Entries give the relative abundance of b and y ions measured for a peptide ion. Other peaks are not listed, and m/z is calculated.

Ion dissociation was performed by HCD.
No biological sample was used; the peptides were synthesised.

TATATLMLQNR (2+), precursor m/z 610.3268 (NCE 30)
173.0921 , 58 b2
175.1190 , 63 y1
274.1397 , 28 b3
289.1619 , 7 y2
345.1768 , 6 b4
417.2205 , 26 y3
530.3045 , 57 y4
661.3450 , 100 y5
774.4291 , 71 y6
875.4767 , 95 y7
946.5139 , 53 y8
1047.5615 , 40 y9

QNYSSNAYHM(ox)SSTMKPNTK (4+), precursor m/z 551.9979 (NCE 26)
147.1128 , 15 y1
243.1088 , 13 b2
426.5374 , 4 y11+++
459.2562 , 19 y4
480.8918 , 7 y12+++
504.5709 , 6 y13+++
542.5852 , 20 y14+++
570.7730 , 17 y10++
571.5959 , 90 y15+++
600.6066 , 100 y16+++
639.3025 , 34 y11++
654.9610 , 54 y17+++
720.8341 , 17 y12++
756.3527 , 19 y13++
813.3741 , 17 y14++
856.8902 , 19 y15++
900.4062 , 18 y16++

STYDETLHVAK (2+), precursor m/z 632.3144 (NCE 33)
147.1128 , 22 y1
189.0870 , 46 b2
218.1499 , 29 y2
317.2183 , 23 y3
334.7081 , 1 y6++
352.1503 , 1 b3
399.2294 , 2 y7++
454.2773 , 49 y4
456.7429 , 6 y8++
467.1772 , 7 b4
538.2745 , 29 y9++
567.3613 , 23 y5
588.7984 , 6 y10++
668.4090 , 40 y6
697.2675 , 2 b6
797.4516 , 46 y7
810.3516 , 2 b7
912.4785 , 100 y8
947.4105 , 11 b8
1046.4789 , 5 b9
1075.5419 , 65 y9
1117.5160 , 4 b10
1176.5895 , 1 y10

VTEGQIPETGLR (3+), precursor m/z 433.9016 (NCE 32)
175.1190 , 35 y1
201.1234 , 37 b2
288.2030 , 4 y2
330.1660 , 10 b3
336.6874 , 17 y6++
345.2245 , 18 y3
387.1874 , 12 b4
446.2722 , 26 y4
515.2460 , 37 b5
575.3148 , 21 y5
628.3301 , 4 b6
672.3675 , 100 y6
785.4516 , 3 y7